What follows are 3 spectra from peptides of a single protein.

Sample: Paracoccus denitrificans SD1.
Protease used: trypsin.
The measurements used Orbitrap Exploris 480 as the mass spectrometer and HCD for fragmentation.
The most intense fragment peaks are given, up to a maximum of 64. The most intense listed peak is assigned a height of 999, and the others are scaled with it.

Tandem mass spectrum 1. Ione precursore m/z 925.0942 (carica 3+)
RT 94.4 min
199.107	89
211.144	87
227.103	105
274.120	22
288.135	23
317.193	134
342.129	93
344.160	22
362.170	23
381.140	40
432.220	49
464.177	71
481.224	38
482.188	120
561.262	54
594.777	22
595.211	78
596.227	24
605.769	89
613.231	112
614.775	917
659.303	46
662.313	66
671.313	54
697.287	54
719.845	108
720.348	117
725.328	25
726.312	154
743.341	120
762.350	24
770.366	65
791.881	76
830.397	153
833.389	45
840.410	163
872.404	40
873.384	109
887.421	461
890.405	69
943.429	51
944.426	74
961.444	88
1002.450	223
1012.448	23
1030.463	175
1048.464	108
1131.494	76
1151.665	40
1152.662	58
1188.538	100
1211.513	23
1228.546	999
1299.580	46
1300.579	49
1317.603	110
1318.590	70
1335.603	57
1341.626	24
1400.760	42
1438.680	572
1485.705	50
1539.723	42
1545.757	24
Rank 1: QPGDTMLFASWTPLPEDGPATEDAAR
Posterior probability: 99%
Next best: none close
Fragment annotation:
199.107	89 [int(TP)]
211.144	87 [int(PL)]
227.103	105 [int(PE)]
274.120	22 [int(SW)]
288.135	23 [int(WT)]
317.193	134 [y3]
342.129	93 [int(PED)]
344.160	22 [?]
362.170	23 [?]
381.140	40 [b4-NH3]
432.220	49 [y4]
464.177	71 [?]
481.224	38 [?]
482.188	120 [b5-NH3]
561.262	54 [y5]
594.777	22 [?]
595.211	78 [?]
596.227	24 [?]
605.769	89 [y12-H2O++]
613.231	112 [b6-NH3]
614.775	917 [y12++]
659.303	46 [?]
662.313	66 [y6]
671.313	54 [y13++]
697.287	54 [?]
719.845	108 [y14++]
720.348	117 [y14++ isotope]
725.328	25 [b7-H2O]
726.312	154 [b7-NH3]
743.341	120 [b7]
762.350	24 [?]
770.366	65 [y15++]
791.881	76 [?]
830.397	153 [y8]
833.389	45 [?]
840.410	163 [?]
872.404	40 [b8-H2O]
873.384	109 [b8-NH3]
887.421	461 [y9]
890.405	69 [b8]
943.429	51 [b9-H2O]
944.426	74 [b9-NH3]
961.444	88 [b9]
1002.450	223 [y10]
1012.448	23 [?]
1030.463	175 [b10-H2O]
1048.464	108 [b10]
1131.494	76 [y11]
1151.665	40 [?]
1152.662	58 [?]
1188.538	100 [?]
1211.513	23 [y12-NH3]
1228.546	999 [y12]
1299.580	46 [?]
1300.579	49 [?]
1317.603	110 [b12-H2O]
1318.590	70 [b12-NH3]
1335.603	57 [b12]
1341.626	24 [y13]
1400.760	42 [?]
1438.680	572 [y14]
1485.705	50 [?]
1539.723	42 [y15]
1545.757	24 [b14]

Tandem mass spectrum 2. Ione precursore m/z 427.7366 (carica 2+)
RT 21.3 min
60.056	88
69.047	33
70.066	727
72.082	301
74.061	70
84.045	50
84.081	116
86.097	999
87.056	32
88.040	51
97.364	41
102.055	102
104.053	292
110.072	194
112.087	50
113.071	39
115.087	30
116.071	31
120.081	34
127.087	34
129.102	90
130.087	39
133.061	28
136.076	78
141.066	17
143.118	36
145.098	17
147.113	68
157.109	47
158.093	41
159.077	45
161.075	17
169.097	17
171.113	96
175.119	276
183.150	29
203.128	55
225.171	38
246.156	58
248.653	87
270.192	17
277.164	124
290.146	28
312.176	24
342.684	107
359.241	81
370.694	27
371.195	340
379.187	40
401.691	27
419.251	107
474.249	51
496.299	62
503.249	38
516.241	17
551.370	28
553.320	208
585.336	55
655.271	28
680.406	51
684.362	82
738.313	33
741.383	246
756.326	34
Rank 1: IGMGHLAR
Posterior probability: 99%
Next best: none close
Fragment annotation:
60.056	88 [?]
69.047	33 [?]
70.066	727 [?]
72.082	301 [?]
74.061	70 [?]
84.045	50 [?]
84.081	116 [?]
86.097	999 [Imm-L/I]
87.056	32 [?]
88.040	51 [?]
97.364	41 [?]
102.055	102 [?]
104.053	292 [Imm-M]
110.072	194 [Imm-H]
112.087	50 [Imm-R-NH3]
113.071	39 [?]
115.087	30 [?]
116.071	31 [?]
120.081	34 [?]
127.087	34 [?]
129.102	90 [?]
130.087	39 [?]
133.061	28 [?]
136.076	78 [?]
141.066	17 [?]
143.118	36 [a2]
145.098	17 [?]
147.113	68 [?]
157.109	47 [y1-H2O]
158.093	41 [y1-NH3]
159.077	45 [?]
161.075	17 [?]
169.097	17 [?]
171.113	96 [b2]
175.119	276 [y1]
183.150	29 [?]
203.128	55 [?]
225.171	38 [?]
246.156	58 [y2]
248.653	87 [y4++]
270.192	17 [?]
277.164	124 [y5++]
290.146	28 [?]
312.176	24 [?]
342.684	107 [y6++]
359.241	81 [y3]
370.694	27 [?]
371.195	340 [y7++]
379.187	40 [?]
401.691	27 [?]
419.251	107 [?]
474.249	51 [?]
496.299	62 [y4]
503.249	38 [?]
516.241	17 [?]
551.370	28 [?]
553.320	208 [y5]
585.336	55 [?]
655.271	28 [?]
680.406	51 [?]
684.362	82 [y6]
738.313	33 [?]
741.383	246 [y7]
756.326	34 [?]

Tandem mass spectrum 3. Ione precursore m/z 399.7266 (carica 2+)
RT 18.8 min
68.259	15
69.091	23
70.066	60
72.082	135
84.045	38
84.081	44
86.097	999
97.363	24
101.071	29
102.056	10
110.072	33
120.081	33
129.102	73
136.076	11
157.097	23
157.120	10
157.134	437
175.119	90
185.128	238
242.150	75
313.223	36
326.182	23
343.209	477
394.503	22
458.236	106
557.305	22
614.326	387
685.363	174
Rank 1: LAGVDPAR
Posterior probability: 99%
Next best: none close
Fragment annotation:
68.259	15 [?]
69.091	23 [?]
70.066	60 [Imm-P]
72.082	135 [Imm-V]
84.045	38 [?]
84.081	44 [?]
86.097	999 [Imm-L/I]
97.363	24 [?]
101.071	29 [?]
102.056	10 [?]
110.072	33 [?]
120.081	33 [?]
129.102	73 [int(GV-CO)]
136.076	11 [?]
157.097	23 [int(GV)]
157.120	10 [?]
157.134	437 [a2]
175.119	90 [y1]
185.128	238 [b2]
242.150	75 [b3]
313.223	36 [?]
326.182	23 [y3-NH3]
343.209	477 [y3]
394.503	22 [?]
458.236	106 [y4]
557.305	22 [y5]
614.326	387 [y6]
685.363	174 [y7]

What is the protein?
Flagellin modification protein FlmD (Pden_0088, A1AY61).

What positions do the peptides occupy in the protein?
IGMGHLAR (16-23), QPGDTMLFASWTPLPEDGPATEDAAR (49-74), LAGVDPAR (224-231).

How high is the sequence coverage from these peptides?
The peptides cover 42 of the 348 residues, i.e. 12%.